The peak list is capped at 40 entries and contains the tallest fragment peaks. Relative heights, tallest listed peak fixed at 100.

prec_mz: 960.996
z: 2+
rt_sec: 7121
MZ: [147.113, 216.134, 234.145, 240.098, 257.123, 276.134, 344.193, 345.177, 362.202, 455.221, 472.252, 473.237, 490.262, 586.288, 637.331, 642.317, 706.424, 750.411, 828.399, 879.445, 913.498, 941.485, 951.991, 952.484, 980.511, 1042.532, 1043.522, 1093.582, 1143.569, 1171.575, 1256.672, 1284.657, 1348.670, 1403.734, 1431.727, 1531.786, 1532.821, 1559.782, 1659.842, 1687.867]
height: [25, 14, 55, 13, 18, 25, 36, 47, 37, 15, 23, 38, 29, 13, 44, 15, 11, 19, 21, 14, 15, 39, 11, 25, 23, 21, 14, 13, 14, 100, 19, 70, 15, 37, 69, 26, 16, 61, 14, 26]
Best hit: LQDREWLTELFQQSK
Probability: 99%
PTMs: none
Chemical formula: C86H133N23O27
Monoisotopic mass: 1919.9741 Da
Protein's organism: Homo sapiens
Neutral mass: 1919.977 Da
Peak labels: 147.113 [y1+], 234.145 [y2+], 362.202 [y3+], 490.262 [y4+], 637.331 [y5+], 750.411 [y6+], 879.445 [y7+], 980.511 [y8+], 1093.582 [y9+], 642.317 [b5+], 828.399 [b6+], 941.485 [b7+], 1042.532 [b8+], 1171.575 [b9+], 586.288 [b9++], 1284.657 [b10+], 1431.727 [b11+], 1559.782 [b12+], 216.134 [y2-H2O+], 344.193 [y3-H2O+], 345.177 [y3-NH3+], 472.252 [y4-H2O+], 473.237 [y4-NH3+], 1403.734 [a11+], 1531.786 [a12+], 951.991 [parent-H2O++], 952.484 [parent-NH3++], 257.123 [internal QQ], 276.134 [internal FQ]

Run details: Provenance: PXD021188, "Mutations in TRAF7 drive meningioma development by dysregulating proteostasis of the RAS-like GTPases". The sample under study is from Homo sapiens. Recorded for this sample: material: primary meningeal cells; extract: tryptic digest, total proteome. Proteins were proteolysed with trypsin. Run on Q Exactive HF.